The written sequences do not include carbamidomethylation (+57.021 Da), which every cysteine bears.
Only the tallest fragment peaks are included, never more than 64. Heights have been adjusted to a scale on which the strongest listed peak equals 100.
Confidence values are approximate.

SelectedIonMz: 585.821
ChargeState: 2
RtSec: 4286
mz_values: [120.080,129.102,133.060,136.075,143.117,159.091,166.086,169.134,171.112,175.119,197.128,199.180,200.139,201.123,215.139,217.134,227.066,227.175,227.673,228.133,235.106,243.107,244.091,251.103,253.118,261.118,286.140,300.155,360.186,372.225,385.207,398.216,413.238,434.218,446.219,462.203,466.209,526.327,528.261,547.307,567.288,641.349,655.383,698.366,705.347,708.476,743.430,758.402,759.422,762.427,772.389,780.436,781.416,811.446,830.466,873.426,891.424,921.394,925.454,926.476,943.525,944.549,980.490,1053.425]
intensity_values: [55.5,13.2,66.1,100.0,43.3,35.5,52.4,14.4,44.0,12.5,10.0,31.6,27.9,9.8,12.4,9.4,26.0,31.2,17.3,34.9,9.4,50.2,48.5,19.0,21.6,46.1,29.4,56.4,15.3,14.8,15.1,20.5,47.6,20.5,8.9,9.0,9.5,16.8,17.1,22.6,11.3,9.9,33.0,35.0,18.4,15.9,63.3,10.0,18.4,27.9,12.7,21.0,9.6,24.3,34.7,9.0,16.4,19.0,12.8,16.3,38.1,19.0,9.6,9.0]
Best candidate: AVELLGDIVQN
Reliability: 99%
Also possible: -
Elemental formula: C51H87N13O18
Bonds covered: 7 of 10
From protein: Cytochrome b-c1 complex subunit 1, mitochondrial (UQCRC1, P31930)
Location: 143-153
Organism: Homo sapiens
Neutral mass: 1169.627 Da
Specificity: one end was not made by the enzyme
Residues whose order the peaks leave open: A1-V2, L5-D7
Marked peaks: 133.060 [y1] | 261.118 [y2] | 360.186 [y3] | 758.402 [y7] | 171.112 [b2] | 300.155 [b3] | 413.238 [b4] | 698.366 [b7] | 811.446 [b8] | 243.107 [y2-18] | 244.091 [y2-17] | 143.117 [a2] | 286.140 [int(LGD)] | 385.207 [int(GDIV)]

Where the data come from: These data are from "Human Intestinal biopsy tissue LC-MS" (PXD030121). Organism of origin: Homo sapiens. Sample conditions: material: colon biopsy tissue; clinical group: severe ulcerative colitis; treatment: none (no infliximab history). Digestion was done with trypsin. Instrument: Orbitrap Exploris 480, HCD.